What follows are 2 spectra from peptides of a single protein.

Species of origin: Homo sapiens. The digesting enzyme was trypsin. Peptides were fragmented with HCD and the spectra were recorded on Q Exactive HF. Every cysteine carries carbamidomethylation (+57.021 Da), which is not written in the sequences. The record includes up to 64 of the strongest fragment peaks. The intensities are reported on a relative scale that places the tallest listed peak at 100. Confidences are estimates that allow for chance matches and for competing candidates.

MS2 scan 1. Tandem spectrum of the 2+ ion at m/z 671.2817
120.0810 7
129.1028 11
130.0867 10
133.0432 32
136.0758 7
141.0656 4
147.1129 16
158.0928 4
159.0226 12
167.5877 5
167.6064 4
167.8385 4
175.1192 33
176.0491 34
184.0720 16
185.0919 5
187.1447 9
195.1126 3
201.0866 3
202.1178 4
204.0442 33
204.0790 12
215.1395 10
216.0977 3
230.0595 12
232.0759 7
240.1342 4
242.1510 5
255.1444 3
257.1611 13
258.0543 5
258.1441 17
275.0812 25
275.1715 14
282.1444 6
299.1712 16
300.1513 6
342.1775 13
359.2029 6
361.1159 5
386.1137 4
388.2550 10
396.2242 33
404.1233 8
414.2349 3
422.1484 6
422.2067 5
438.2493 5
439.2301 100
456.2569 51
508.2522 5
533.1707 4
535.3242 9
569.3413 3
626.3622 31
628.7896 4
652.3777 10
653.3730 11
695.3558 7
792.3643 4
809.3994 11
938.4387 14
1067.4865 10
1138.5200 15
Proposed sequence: (+43.01)-CAEENCFIQK
How sure: 90%
Assignments: 120.0810 [imm. F], 129.1028 [y1-H2O], 130.0867 [y1-NH3], 133.0432 [imm. C(cam)], 147.1129 [y1], 176.0491 [a1], 204.0442 [b1], 257.1611 [y2-H2O], 258.1441 [y2-NH3], 275.0812 [b2], 275.1715 [y2], 386.1137 [b3-H2O], 388.2550 [y3], 404.1233 [b3], 422.1484 [internal NCF], 533.1707 [b4], 535.3242 [y4], 695.3558 [y5], 792.3643 [y6-NH3], 809.3994 [y6], 938.4387 [y7], 1067.4865 [y8], 1138.5200 [y9]

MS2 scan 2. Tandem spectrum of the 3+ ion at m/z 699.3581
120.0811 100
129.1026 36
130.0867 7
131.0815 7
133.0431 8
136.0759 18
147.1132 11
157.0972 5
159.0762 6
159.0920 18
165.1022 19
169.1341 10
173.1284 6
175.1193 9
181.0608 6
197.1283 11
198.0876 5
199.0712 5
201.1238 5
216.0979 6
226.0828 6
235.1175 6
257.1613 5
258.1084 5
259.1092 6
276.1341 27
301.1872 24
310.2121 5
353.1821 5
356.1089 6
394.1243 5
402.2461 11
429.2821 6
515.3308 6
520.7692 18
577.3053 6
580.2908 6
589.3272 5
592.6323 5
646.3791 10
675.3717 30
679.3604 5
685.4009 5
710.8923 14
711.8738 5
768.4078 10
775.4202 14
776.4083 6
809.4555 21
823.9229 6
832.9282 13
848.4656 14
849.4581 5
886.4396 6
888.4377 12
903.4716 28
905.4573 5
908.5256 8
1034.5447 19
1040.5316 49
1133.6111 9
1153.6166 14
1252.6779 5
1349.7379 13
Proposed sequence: GVFQEDAPVIHQEMIGGLR
How sure: 99%
Assignments: 120.0811 [imm. F], 129.1026 [a2], 157.0972 [b2], 169.1341 [internal PV-CO], 175.1193 [y1], 197.1283 [internal PV], 258.1084 [internal QE], 276.1341 [internal FQ], 310.2121 [internal PVI], 402.2461 [y4], 515.3308 [y5], 520.7692 [y9^2+], 675.3717 [y12^2+], 710.8923 [y13^2+], 768.4078 [y14^2+], 775.4202 [y7], 823.9229 [y15-H2O^2+], 832.9282 [y15^2+], 886.4396 [y8-NH3], 888.4377 [y16-NH3^2+], 903.4716 [y8], 1040.5316 [y9], 1153.6166 [y10], 1252.6779 [y11], 1349.7379 [y12]

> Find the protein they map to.
Complement C3 (C3, P01024).